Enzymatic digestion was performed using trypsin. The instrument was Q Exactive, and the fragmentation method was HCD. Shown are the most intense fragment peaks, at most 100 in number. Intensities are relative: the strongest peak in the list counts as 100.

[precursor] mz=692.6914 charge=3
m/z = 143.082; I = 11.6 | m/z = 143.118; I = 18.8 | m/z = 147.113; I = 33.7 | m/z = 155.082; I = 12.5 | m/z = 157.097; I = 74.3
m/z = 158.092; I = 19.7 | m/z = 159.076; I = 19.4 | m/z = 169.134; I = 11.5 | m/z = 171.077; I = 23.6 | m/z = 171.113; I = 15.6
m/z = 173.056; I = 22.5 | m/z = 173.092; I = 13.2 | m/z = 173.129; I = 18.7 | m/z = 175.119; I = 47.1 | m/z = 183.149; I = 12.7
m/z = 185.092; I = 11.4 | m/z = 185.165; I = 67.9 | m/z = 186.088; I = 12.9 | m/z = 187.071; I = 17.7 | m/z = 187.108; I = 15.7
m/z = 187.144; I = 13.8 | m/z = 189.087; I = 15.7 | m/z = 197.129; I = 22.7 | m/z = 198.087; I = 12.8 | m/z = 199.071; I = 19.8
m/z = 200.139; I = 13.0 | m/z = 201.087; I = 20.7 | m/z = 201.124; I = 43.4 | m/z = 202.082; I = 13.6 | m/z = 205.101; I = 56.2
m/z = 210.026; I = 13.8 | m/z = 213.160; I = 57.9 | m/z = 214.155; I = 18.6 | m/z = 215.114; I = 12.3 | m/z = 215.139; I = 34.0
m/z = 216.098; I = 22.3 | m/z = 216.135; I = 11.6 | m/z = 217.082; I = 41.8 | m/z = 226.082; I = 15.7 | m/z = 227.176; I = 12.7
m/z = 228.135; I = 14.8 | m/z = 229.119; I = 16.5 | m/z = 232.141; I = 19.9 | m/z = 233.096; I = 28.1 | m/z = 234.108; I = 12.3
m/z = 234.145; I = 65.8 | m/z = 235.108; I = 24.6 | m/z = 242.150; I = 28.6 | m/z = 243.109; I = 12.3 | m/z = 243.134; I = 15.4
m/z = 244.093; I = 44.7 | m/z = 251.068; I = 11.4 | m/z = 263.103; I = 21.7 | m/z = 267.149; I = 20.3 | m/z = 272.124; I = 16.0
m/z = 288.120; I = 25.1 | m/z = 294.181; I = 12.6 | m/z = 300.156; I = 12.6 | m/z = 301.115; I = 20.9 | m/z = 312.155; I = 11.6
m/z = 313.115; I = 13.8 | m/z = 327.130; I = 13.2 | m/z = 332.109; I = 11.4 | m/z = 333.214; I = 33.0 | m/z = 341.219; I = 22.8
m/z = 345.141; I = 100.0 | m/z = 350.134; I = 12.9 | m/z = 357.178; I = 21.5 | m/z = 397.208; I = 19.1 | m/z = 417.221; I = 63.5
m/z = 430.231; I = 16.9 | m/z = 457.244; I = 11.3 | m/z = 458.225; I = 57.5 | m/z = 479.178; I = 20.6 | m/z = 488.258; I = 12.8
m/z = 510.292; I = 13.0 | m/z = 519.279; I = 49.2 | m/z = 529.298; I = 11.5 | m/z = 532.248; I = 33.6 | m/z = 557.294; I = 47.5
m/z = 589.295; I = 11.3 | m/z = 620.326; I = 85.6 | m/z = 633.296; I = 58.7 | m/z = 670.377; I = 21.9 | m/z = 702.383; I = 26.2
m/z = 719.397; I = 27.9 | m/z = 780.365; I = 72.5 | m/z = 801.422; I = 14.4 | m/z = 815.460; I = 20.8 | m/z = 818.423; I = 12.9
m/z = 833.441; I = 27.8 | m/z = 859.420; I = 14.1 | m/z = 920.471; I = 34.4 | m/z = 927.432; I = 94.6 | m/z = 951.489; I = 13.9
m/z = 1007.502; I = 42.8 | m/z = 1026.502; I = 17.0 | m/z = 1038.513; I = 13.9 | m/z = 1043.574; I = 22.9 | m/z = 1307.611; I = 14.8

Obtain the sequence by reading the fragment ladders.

The neutral mass is 2075.052 Da for the 3+ precursor at m/z 692.6914.

We read the y series from the C-terminus, starting from water plus a proton (19.018):
y1 147.113: +128.095 = K
y2 234.145: +87.032 = S
y3 333.214: +99.069 = V
y 519.279: +186.065 = a gap that fits W, or A + D, or E + G (order open)
y 620.326: +101.047 = T
y 719.397: +99.071 = V
y 833.441: +114.044 = N
y 920.471: +87.030 = S
y 1007.502: +87.031 = S
y 1307.611: +300.109 = a gap that fits H + Y, or N + W (order open)
Beyond the last y ion, up to the whole peptide (MH+): 768.45 = a gap, left open

From a start of one proton (1.007), the b ions read from the N-terminal end:
b2 217.082: +216.075 = a gap that fits D + T, or E + S (order open)
b3 345.141: +128.059 = Q
b4 458.225: +113.084 = L/I
b5 557.294: +99.069 = V
b6 670.377: +113.083 = L/I

Across the two ladders, b 670.377 to the complement of y 1307.611: 99.08 = V

These steps get as far as <gap 216.075>QLVLV<gap 300.109>SSNVT<gap 186.065>VSK, leaving the gaps open. I and L are not distinguished.

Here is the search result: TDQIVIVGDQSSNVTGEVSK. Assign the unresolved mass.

The gap of 216.075 is TD, calculated 216.075.
The gap of 300.109 is GDQ, calculated 300.107.
The gap of 186.065 is GE, calculated 186.064.
Total: 2075.038 Da calculated, 2075.052 Da from the precursor.

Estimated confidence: very strong
Assignments:
y1 147.113
a2 189.087
b2-H2O 199.071
y2-H2O 216.135
b2 217.082
y2 234.145
internal-VGD 272.124
internal-TGE 288.120
internal-GDQ 301.115
b3-H2O 327.130
y3 333.214
internal-QIV 341.219
b3 345.141
internal-DQI 357.178
y8++ 417.221
a4 430.231
b4 458.225
y5 519.279
a5 529.298
b5 557.294
y6 620.326
b6 670.377
y7 719.397
y8 833.441
y9 920.471
y10 1007.502
y13 1307.611